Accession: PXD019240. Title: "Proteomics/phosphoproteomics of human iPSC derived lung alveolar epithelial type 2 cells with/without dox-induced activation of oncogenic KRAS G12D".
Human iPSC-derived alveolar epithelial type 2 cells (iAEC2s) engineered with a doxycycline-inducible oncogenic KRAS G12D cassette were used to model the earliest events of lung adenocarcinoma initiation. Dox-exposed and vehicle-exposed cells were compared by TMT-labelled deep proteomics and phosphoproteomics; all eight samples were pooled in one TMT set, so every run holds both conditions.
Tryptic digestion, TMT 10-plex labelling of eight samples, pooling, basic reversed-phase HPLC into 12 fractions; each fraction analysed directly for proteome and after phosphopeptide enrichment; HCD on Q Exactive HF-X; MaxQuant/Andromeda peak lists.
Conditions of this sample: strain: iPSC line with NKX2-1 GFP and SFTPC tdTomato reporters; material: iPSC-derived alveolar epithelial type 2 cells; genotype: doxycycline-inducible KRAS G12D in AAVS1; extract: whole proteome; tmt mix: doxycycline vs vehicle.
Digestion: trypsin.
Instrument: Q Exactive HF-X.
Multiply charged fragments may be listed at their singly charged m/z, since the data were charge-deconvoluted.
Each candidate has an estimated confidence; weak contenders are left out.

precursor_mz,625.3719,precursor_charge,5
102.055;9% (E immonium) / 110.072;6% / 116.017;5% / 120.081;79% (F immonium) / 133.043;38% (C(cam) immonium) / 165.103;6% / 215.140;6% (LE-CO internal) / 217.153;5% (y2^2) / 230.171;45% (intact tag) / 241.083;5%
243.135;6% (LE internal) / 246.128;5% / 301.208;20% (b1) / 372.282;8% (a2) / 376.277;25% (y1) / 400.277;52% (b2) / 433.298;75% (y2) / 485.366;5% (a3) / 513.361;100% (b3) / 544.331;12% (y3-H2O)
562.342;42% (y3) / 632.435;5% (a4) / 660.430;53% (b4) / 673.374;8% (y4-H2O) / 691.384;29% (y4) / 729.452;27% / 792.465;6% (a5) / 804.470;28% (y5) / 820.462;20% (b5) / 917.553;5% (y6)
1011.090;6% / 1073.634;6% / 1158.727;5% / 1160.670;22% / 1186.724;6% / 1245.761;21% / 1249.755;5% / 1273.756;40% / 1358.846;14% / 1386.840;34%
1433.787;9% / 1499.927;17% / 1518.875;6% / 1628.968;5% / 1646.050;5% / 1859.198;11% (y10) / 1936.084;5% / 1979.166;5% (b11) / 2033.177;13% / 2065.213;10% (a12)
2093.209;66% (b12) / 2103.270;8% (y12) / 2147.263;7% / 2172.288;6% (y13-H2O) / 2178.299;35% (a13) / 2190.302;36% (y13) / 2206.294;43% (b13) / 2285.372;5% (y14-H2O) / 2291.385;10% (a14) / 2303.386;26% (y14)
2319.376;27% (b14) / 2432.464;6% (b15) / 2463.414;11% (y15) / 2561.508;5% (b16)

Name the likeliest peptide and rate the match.
(+229.16)-AVLFC(+57.02)LSEDK(+229.16)K(+229.16)NIILEEGK(+229.16) [high]

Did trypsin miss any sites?
Count: 2. Location: after K10 and K11.